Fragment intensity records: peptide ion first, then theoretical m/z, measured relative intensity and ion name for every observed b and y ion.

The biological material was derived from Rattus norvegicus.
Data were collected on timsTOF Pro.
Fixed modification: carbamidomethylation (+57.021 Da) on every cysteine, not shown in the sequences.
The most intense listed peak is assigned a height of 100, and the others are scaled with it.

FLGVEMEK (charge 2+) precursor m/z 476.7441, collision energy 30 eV
• Ion at 276.1554, int. 60 <y2+>
• Ion at 318.1812, int. 35 <b3+>
• Ion at 407.1959, int. 28 <y3+>
• Ion at 536.2385, int. 36 <y4+>
• Ion at 635.3069, int. 25 <y5+>
• Ion at 692.3284, int. 100 <y6+>
• Ion at 805.4124, int. 37 <y7+>

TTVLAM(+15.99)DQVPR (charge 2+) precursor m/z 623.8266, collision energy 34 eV
• Ion at 203.1026, int. 72 <b2+>
• Ion at 272.1717, int. 24 <y2+>
• Ion at 371.2401, int. 89 <y3+>
• Ion at 415.2551, int. 100 <b4+>
• Ion at 499.2987, int. 49 <y4+>
• Ion at 614.3256, int. 67 <y5+>
• Ion at 748.3546, int. 83 <b7+>
• Ion at 761.3610, int. 39 <y6+>
• Ion at 832.3982, int. 52 <y7+>
• Ion at 876.4131, int. 28 <b8+>
• Ion at 945.4822, int. 64 <y8+>
• Ion at 975.4816, int. 58 <b9+>
• Ion at 1044.5507, int. 57 <y9+>

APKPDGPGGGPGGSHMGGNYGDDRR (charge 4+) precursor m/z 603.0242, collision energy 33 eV
• Ion at 297.1921, int. 34 <b3+>
• Ion at 331.2201, int. 76 <y2+>
• Ion at 417.7089, int. 59 <b10++>
• Ion at 446.2470, int. 20 <y3+>
• Ion at 505.2259, int. 86 <y9++>
• Ion at 570.7462, int. 82 <y10++>
• Ion at 618.2954, int. 58 <y5+>
• Ion at 635.3022, int. 50 <b15++>
• Ion at 639.2756, int. 70 <y11++>
• Ion at 682.7916, int. 85 <y12++>
• Ion at 720.3675, int. 18 <b8+>
• Ion at 739.8131, int. 58 <y14++>
• Ion at 777.3890, int. 100 <b9+>
• Ion at 781.3588, int. 41 <y6+>
• Ion at 788.3395, int. 49 <y15++>
• Ion at 816.8502, int. 41 <y16++>
• Ion at 834.4105, int. 47 <b10+>
• Ion at 845.3610, int. 71 <y17++>
• Ion at 873.8717, int. 98 <y18++>
• Ion at 922.3981, int. 92 <y19++>
• Ion at 950.9088, int. 50 <y20++>
• Ion at 952.4232, int. 81 <y8+>
• Ion at 982.4212, int. 39 <b22++>
• Ion at 1008.4223, int. 57 <y21++>
• Ion at 1009.4446, int. 72 <y9+>
• Ion at 1056.9486, int. 81 <y22++>

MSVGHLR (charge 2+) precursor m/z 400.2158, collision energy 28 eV
• Ion at 288.2030, int. 45 <y2+>
• Ion at 425.2619, int. 50 <y3+>
• Ion at 482.2834, int. 42 <y4+>
• Ion at 581.3518, int. 86 <y5+>
• Ion at 668.3839, int. 100 <y6+>

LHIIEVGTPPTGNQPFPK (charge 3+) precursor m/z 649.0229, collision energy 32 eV
• Ion at 244.1656, int. 9 <y2+>
• Ion at 251.1503, int. 10 <b2+>
• Ion at 364.2343, int. 13 <b3+>
• Ion at 381.7291, int. 5 <b7++>
• Ion at 391.2340, int. 3 <y3+>
• Ion at 432.2529, int. 8 <b8++>
• Ion at 444.7323, int. 2 <y8++>
• Ion at 477.3184, int. 11 <b4+>
• Ion at 480.7793, int. 1 <b9++>
• Ion at 488.2867, int. 6 <y4+>
• Ion at 493.2587, int. 11 <y9++>
• Ion at 529.3057, int. 3 <b10++>
• Ion at 541.7851, int. 100 <y10++>
• Ion at 579.8295, int. 5 <b11++>
• Ion at 592.3090, int. 6 <y11++>
• Ion at 606.3610, int. 19 <b5+>
• Ion at 616.3453, int. 5 <y5+>
• Ion at 620.8196, int. 2 <y12++>
• Ion at 665.3617, int. 4 <b13++>
• Ion at 705.4294, int. 11 <b6+>
• Ion at 729.3910, int. 4 <b14++>
• Ion at 730.3882, int. 3 <y6+>
• Ion at 762.4509, int. 20 <b7+>
• Ion at 777.9174, int. 3 <b15++>
• Ion at 787.4097, int. 8 <y7+>
• Ion at 863.4985, int. 55 <b8+>
• Ion at 888.4574, int. 13 <y8+>
• Ion at 960.5513, int. 2 <b9+>
• Ion at 985.5101, int. 34 <y9+>
• Ion at 1082.5629, int. 12 <y10+>
• Ion at 1183.6106, int. 2 <y11+>
• Ion at 1240.6321, int. 3 <y12+>
• Ion at 1329.7162, int. 2 <b13+>
• Ion at 1339.7004, int. 1 <y13+>

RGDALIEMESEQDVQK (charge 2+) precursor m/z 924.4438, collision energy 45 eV
• Ion at 489.2668, int. 64 <y4+>
• Ion at 617.3253, int. 100 <y5+>
• Ion at 626.3621, int. 87 <b6+>
• Ion at 1015.4877, int. 77 <b9+>
• Ion at 1474.6478, int. 36 <b13+>
• Ion at 1573.7163, int. 33 <b14+>

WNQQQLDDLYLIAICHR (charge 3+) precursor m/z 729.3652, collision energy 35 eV
• Ion at 301.1295, int. 18 <b2+>
• Ion at 328.6685, int. 27 <y5++>
• Ion at 385.2105, int. 16 <y6++>
• Ion at 429.1881, int. 10 <b3+>
• Ion at 441.7525, int. 31 <y7++>
• Ion at 472.2085, int. 18 <y3+>
• Ion at 557.2466, int. 32 <b4+>
• Ion at 579.8262, int. 15 <y9++>
• Ion at 585.2926, int. 31 <y4+>
• Ion at 637.3397, int. 18 <y10++>
• Ion at 656.3297, int. 100 <y5+>
• Ion at 685.3052, int. 4 <b5+>
• Ion at 694.8532, int. 18 <y11++>
• Ion at 751.3952, int. 30 <y12++>
• Ion at 769.4138, int. 72 <y6+>
• Ion at 798.3893, int. 5 <b6+>
• Ion at 815.4245, int. 27 <y13++>
• Ion at 879.4538, int. 20 <y14++>
• Ion at 882.4978, int. 43 <y7+>
• Ion at 913.4163, int. 10 <b7+>
• Ion at 943.4831, int. 11 <y15++>
• Ion at 1000.5046, int. 12 <y16++>
• Ion at 1006.4883, int. 12 <b16++>
• Ion at 1028.4432, int. 15 <b8+>
• Ion at 1045.5612, int. 8 <y8+>
• Ion at 1141.5272, int. 19 <b9+>
• Ion at 1158.6453, int. 19 <y9+>
• Ion at 1273.6721, int. 17 <y10+>
• Ion at 1304.5906, int. 9 <b10+>
• Ion at 1417.6747, int. 14 <b11+>
• Ion at 1501.7832, int. 10 <y12+>